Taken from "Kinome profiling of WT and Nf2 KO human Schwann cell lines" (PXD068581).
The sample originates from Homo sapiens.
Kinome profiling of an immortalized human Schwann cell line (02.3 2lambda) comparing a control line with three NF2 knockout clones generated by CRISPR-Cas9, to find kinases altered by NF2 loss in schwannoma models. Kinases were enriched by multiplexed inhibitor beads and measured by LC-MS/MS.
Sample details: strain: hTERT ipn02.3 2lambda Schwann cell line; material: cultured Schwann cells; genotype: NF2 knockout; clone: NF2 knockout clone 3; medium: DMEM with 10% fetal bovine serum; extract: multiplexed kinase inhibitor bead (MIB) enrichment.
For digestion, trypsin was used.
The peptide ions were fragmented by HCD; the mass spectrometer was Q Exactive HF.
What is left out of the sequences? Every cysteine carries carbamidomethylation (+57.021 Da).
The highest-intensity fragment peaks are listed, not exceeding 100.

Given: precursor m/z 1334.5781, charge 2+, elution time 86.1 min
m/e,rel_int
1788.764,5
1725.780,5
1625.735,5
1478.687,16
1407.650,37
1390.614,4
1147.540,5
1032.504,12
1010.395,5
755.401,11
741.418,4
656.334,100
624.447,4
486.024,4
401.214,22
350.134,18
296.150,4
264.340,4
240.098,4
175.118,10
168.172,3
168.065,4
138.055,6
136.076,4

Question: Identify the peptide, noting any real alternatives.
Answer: {"YADIESSNYM(ox)APYDNYVPSAPER": 0.99}

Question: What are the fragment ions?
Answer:
y1: 175.118
y3: 401.214
y6: 656.334
y7: 755.401
y9: 1032.504
y10: 1147.540
y12: 1407.650
y13: 1478.687
y14: 1625.735
b3: 350.134
y12-NH3: 1390.614
Imm-Y: 136.076

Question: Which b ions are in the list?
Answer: b3.

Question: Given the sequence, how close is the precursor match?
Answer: Taking 1334.5790 as the calculated m/z, the error equals -0.7 ppm.

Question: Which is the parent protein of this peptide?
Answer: Platelet-derived growth factor receptor beta (PDGFRB, P09619), residues 763 to 785.